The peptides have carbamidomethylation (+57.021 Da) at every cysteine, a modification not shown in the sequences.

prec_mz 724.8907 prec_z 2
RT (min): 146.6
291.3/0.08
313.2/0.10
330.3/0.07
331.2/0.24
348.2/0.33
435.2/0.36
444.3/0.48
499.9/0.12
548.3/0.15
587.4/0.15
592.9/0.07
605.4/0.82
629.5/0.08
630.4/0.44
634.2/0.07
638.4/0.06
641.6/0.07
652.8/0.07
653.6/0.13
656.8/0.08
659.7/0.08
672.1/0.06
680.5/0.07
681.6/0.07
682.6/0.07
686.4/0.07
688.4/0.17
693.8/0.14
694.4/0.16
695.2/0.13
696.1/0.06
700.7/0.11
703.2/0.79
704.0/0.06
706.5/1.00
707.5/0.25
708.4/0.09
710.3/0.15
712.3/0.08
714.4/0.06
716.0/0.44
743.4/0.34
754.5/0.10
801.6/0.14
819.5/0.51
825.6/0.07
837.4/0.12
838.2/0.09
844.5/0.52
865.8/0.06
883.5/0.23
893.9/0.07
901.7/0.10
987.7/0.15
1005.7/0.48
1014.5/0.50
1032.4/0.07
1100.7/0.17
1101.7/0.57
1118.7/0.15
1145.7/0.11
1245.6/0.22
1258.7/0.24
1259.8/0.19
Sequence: (carb)-SSILWLTGLSGSGK (very likely)
Formula: C64H105N17O21; Theoretical neutral mass: 1447.7671 Da; Bonds covered: 10 of 13; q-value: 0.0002; Protein match: Probable adenylyl-sulfate kinase (cysC, O34577); Protein's organism: Bacillus subtilis; Residues whose order the peaks leave open: S1-I3, G13-K14
Fragment annotation: y3 = 291.3; b3-18 = 313.2; y4-18 = 330.3; b3 = 331.2; y4 = 348.2; y5 = 435.2; b4 = 444.3; y6 = 548.3; y7-18 = 587.4; y7 = 605.4; b5 = 630.4; y8-18 = 688.4; y8 = 706.5; y8+i = 707.5; p-18(2+) = 716.0; b6 = 743.4; y9-18 = 801.6; y9 = 819.5; b7 = 844.5; b8-18 = 883.5; y10 = 1005.7; b9 = 1014.5; y11-18 = 1100.7; b10 = 1101.7; y11 = 1118.7; b12 = 1245.6

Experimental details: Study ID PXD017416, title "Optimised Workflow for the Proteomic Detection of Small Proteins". The sample originates from Bacillus subtilis subsp. subtilis str. 168. The sample: strain: 168 trp+; material: cells; extract: Lys-C digest; method: LTQ Orbitrap Elite, CID. The spectra were recorded with CID fragmentation. Fragment masses are of low resolution, good to about 0.5 m/z.